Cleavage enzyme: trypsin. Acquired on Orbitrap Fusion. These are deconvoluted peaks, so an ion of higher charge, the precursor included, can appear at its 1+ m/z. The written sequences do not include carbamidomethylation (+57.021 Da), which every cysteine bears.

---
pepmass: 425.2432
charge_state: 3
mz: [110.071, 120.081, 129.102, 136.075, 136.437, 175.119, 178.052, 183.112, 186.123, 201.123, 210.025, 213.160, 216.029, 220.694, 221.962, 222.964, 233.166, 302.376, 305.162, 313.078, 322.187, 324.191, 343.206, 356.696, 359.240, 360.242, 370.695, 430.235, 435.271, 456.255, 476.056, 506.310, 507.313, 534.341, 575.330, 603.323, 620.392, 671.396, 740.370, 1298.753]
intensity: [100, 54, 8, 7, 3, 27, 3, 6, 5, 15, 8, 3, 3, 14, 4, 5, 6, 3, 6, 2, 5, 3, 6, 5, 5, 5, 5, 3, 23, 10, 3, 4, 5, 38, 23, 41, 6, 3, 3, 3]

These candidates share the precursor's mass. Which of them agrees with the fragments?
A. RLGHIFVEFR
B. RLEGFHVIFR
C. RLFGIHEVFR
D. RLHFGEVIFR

Answer: B
In terms of matched b and y ions, the counts are 2 for A, 8 for B, 2 for C and 6 for D.

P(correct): 99%
Peak annotations: {"110.071": "imm(H)", "120.081": "imm(F)", "603.323": "b5", "534.341": "y4", "175.119": "y1", "575.330": "a5", "435.271": "y3", "456.255": "b4", "305.162": "y2-NH3", "322.187": "y2", "370.695": "b6(2+)", "213.160": "int(VI)", "671.396": "y5"}